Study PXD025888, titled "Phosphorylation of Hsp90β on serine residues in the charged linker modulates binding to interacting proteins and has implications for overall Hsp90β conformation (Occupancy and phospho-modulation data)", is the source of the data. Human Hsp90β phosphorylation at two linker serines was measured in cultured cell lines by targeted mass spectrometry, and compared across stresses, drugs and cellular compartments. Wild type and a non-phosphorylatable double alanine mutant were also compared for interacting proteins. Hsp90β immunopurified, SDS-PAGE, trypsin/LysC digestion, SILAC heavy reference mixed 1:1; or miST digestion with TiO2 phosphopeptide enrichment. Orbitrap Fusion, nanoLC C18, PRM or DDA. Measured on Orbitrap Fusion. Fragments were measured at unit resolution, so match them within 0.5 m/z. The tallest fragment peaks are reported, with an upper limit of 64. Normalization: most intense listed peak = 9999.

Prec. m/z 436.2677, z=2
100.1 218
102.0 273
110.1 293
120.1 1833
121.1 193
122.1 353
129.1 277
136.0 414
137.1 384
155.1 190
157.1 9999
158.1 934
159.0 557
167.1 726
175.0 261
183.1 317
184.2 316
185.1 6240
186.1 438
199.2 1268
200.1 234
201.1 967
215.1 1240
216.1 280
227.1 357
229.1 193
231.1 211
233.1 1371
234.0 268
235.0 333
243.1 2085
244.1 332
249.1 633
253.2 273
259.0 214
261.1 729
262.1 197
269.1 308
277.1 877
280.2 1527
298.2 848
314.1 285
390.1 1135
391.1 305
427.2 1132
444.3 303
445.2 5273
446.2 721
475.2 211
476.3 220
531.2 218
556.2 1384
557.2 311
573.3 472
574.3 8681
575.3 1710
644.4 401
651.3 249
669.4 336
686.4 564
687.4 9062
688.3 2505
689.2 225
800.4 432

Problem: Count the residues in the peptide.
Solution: The peptide has 7 residues.

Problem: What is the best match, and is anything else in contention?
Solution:
- ALIEFIR(+10.01)	almost certain

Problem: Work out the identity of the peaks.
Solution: imm F = 120.1, a2 = 157.1, y1 or b2 = 185.1, b3-H2O or y2-H2O = 280.2, y2 or b3 = 298.2, y3 = 445.2, y3 isotope = 446.2, b5-H2O or y4-H2O = 556.2, y4 = 574.3, y4 isotope = 575.3, y5 = 687.4, y5 isotope = 688.3, y6 = 800.4

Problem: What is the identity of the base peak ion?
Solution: Ion a2 is the peak at m/z 157.1: the first 2 residues (AL), charge 1+, minus CO.

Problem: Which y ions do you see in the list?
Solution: y3, y4, y5 and y6.